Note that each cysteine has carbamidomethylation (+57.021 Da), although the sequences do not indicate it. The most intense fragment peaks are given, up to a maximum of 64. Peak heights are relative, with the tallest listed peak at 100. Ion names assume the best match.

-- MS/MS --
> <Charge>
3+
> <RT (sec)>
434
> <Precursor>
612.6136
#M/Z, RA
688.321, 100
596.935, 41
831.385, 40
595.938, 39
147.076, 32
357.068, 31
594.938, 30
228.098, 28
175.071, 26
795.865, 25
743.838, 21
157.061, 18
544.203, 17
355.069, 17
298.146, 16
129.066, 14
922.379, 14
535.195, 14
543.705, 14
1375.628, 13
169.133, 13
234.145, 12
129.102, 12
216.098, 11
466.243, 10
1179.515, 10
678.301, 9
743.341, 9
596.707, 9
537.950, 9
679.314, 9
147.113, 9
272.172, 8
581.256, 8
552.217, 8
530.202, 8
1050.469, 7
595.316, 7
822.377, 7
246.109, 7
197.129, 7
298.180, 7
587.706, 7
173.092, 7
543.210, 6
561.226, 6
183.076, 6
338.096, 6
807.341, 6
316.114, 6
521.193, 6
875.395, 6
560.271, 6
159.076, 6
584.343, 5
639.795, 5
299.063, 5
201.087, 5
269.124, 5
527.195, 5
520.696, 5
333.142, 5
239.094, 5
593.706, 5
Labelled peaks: {"y1-H2O": 129.102, "a2": 147.076, "y1": 147.113, "b2-H2O": 157.061, "internal-SA": 159.076, "internal-PV-CO": 169.133, "y3-NH3++": 173.092, "b2": 175.071, "internal-PV": 197.129, "internal-SQ": 216.098, "b3-H2O": 228.098, "y2": 234.145, "b3": 246.109, "b4": 333.142, "y10-H2O++": 581.256, "y11++": 639.795, "y6": 678.301, "y12-H2O++": 679.314, "y12++": 688.321, "y13-H2O++": 743.341, "y13-NH3++": 743.838, "y14++": 795.865, "y7": 807.341, "y15-H2O++": 822.377, "y15++": 831.385, "y8": 922.379, "y9": 1050.469, "y10": 1179.515, "y12": 1375.628}
Peptide call: SSASQPVEKDESNDQSK - near certain
PTMs: none | Monoisotopic mass: 1834.8181 Da | Error: +0.5 ppm | Explained intensity: 55% | Bond coverage: 12 of 16 | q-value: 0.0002 | Stretches of unproven order: S12-Q15

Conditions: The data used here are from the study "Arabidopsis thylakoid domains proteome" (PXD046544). Species: Arabidopsis thaliana. Recorded for this sample: strain: Col-0; genotype: wild type; material: thylakoid stroma lamellae fraction. Proteins were cut into peptides with trypsin. Data were collected with HCD fragmentation on Q Exactive.